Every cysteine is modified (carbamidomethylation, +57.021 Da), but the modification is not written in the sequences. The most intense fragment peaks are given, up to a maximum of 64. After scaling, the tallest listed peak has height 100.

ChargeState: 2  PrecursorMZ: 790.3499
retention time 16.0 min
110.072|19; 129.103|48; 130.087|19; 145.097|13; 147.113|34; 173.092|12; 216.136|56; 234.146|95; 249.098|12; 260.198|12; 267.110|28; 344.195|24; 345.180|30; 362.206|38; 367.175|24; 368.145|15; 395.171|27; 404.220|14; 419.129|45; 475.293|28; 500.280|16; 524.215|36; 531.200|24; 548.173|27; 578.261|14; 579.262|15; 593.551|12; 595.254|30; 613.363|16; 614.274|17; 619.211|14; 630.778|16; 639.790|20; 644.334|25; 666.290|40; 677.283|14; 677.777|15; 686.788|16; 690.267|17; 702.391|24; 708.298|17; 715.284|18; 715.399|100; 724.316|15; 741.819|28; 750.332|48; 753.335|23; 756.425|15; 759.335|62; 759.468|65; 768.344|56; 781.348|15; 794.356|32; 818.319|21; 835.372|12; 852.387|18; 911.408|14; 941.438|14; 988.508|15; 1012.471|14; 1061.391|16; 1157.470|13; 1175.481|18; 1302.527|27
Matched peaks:
- 147.113: y1
- 234.146: y2
- 362.206: y3
- 475.293: y4
- 614.274: y5
- 941.438: y8
- 1012.471: y9
- 639.790: y11^2+
- 173.092: b2
- 129.103: y1-H2O
- 130.087: y1-NH3
- 216.136: y2-H2O
- 344.195: y3-H2O
- 345.180: y3-NH3
- 724.316: y6-H2O
- 852.387: y7-H2O
- 630.778: y11-H2O^2+
- 708.298: b13-H2O^2+
- 145.097: a2
- 781.348: precursor-H2O^2+
- 110.072: imm. H
Rank 1: TAEHEAAQQDLQSK and an aluminium ion in place of three protons (+23.958 Da), position not fixed by the fragments
Assignment confidence: fairly high, 90%
Taxon: Mus musculus

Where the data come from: Sample: Mus musculus. Experimental condition: strain: B16F10; material: cells; genotype: stable expression of TurboID-MFN2; extract: streptavidin pull-down of biotinylated proteins. The enzyme used for digestion was trypsin. The peptide ions were fragmented by HCD; the mass spectrometer was Q Exactive.